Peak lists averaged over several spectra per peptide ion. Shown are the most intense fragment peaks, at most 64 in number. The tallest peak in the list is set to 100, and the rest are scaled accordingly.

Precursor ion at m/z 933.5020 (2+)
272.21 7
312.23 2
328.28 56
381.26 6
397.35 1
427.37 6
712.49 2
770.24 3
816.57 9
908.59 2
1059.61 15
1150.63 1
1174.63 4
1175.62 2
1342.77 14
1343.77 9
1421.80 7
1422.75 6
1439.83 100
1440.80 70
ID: TILVPPADNESSASIVPR (confidence 90%)
Chemical formula: C81H136N22O28
Matched intensity: 94%
Order not shown by the fragments: T1-L3, P6-A7, N9-E10, S11-V16, P17-R18
Peak annotations: 272.21 [y2]; 816.57 [y8]; 1059.61 [y10]; 1174.63 [y11]; 1342.77 [y13]; 1439.83 [y14]; 770.24 [y15++]; 328.28 [b3]; 427.37 [b4]; 712.49 [y7-NH3]; 1421.80 [y14-H2O]; 1175.62 [y11 13C]; 1343.77 [y13 13C]; 1440.80 [y14 13C]

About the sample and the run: Sample: Zea mays. The peptide ions were fragmented by HCD. Fragment masses are of low resolution, good to about 0.5 m/z.